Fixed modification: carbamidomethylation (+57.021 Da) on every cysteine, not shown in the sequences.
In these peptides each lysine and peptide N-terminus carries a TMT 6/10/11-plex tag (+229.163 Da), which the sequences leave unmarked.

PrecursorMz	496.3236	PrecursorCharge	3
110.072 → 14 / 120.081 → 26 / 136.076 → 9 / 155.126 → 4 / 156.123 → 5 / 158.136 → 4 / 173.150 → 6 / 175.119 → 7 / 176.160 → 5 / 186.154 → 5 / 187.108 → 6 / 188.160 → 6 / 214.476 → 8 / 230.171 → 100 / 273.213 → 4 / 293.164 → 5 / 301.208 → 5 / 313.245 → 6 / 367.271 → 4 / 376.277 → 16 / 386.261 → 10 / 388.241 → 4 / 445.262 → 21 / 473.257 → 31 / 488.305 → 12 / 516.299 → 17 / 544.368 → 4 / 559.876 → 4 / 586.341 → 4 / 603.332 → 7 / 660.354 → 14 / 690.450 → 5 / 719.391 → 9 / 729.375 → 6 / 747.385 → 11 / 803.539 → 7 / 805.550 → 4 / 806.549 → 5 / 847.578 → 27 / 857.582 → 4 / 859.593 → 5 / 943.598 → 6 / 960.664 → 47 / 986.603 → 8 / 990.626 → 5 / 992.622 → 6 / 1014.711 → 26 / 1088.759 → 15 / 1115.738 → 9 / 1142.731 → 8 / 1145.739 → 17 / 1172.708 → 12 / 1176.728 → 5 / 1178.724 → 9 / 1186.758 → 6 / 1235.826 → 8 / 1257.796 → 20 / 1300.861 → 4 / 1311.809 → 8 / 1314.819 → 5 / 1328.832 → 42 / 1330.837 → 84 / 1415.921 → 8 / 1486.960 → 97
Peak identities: tag ion at 230.171, parent at 1486.960, b3 at 473.257, y5 at 1014.711, a3 at 445.262, b5 at 943.598, y2 at 187.108, y7 at 1186.758, b1 at 301.208, b7-H2O++ at 690.450, a1 at 273.213, b4 at 586.341, b6 at 1300.861, y3 at 544.368
Likeliest peptide: AGDIKKPA (prob. 0.90)
Elemental formula: C59[13C]12H122N13[15N]3O17
Calculated monoisotopic mass: 1485.9487 Da
Species: Homo sapiens
Observed mass: 1485.949 Da

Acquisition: The sample comes from Homo sapiens. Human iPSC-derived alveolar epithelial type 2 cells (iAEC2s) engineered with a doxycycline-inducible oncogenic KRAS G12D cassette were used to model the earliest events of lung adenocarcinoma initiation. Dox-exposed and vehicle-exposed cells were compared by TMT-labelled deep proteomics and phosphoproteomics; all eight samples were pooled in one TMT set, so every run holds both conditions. Conditions of this sample: strain: iPSC line with NKX2-1 GFP and SFTPC tdTomato reporters; material: iPSC-derived alveolar epithelial type 2 cells; genotype: doxycycline-inducible KRAS G12D in AAVS1; extract: whole proteome; tmt mix: doxycycline vs vehicle. The peptides come from proteins digested with trypsin. Run on Q Exactive HF-X. These are deconvoluted peaks, so an ion of higher charge, the precursor included, can appear at its 1+ m/z.